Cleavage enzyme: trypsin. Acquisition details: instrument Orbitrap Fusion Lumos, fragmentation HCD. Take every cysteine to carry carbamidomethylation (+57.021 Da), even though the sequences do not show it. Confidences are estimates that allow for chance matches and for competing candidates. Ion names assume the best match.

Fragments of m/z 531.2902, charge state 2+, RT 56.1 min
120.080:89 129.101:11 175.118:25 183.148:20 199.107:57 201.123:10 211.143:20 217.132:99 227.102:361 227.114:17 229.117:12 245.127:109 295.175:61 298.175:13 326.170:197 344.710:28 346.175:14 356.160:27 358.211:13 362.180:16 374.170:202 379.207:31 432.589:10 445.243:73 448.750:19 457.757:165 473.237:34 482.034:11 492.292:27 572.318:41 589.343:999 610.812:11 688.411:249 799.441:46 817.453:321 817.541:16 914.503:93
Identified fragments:
m/z 175.118: y1 +R
m/z 379.207: y3 +FG
m/z 492.292: y4 +L
m/z 589.343: y5 +P
m/z 295.175: y5++
m/z 688.411: y6 +V
m/z 344.710: y6++
m/z 817.453: y7 +E
m/z 914.503: y8 +P
m/z 457.757: y8++
m/z 245.127: b2 +FP
m/z 374.170: b3 +E
m/z 473.237: b4 +V
m/z 362.180: y3-NH3
m/z 572.318: y5-NH3
m/z 799.441: y7-H2O
m/z 448.750: y8-H2O++
m/z 227.114: b2-H2O
m/z 356.160: b3-H2O
m/z 217.132: a2
m/z 346.175: a3
m/z 445.243: a4
m/z 183.148: int. PL-CO
m/z 199.107: int. PE-CO
m/z 201.123: int. EV-CO
m/z 211.143: int. PL
m/z 227.102: int. PE
m/z 229.117: int. EV
m/z 326.170: int. PEV
m/z 358.211: int. PLF
m/z 120.080: immonium F
Putative IDs:
#1 FPEVPLFGR 99%
Calculated monoisotopic mass: 1060.5706 Da | Mass error: -4.4 ppm | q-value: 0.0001 | Observed mass: 1060.566 Da